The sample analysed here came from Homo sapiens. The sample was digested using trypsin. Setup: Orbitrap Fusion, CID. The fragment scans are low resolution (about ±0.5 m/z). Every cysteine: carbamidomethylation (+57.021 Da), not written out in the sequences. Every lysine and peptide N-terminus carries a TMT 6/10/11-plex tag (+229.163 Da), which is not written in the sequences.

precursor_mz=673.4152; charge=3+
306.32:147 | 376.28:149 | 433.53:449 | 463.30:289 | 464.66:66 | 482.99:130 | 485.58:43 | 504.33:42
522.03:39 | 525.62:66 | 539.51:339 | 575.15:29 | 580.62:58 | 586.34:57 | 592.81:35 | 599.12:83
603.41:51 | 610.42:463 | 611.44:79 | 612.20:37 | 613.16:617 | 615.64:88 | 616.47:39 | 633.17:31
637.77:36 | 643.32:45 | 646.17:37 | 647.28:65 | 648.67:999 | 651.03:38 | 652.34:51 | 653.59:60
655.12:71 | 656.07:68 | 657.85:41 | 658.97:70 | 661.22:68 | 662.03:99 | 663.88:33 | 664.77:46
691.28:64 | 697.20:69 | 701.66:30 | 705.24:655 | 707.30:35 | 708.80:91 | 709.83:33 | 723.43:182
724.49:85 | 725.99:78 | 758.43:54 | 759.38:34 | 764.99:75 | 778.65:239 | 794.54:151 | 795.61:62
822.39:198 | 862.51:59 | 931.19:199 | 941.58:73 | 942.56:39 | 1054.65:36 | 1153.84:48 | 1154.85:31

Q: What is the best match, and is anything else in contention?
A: KYDVLFALFSK
P(correct): 99%
Next best: none in contention

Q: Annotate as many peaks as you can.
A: 376.28 [y1], 463.30 [y2], 610.42 [y3], 723.43 [y4], 794.54 [y5], 941.58 [y6], 1054.65 [y7], 1153.84 [y8], 433.53 [b3++], 482.99 [b4++], 539.51 [b5++], 613.16 [b6++], 648.67 [b7++], 705.24 [b8++], 778.65 [b9++], 822.39 [b10++], 611.44 [y3 isotope], 724.49 [y4 isotope], 795.61 [y5 isotope], 942.56 [y6 isotope], 1154.85 [y8 isotope]

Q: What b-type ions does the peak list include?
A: b3, b4, b5, b6, b7, b8, b9 and b10.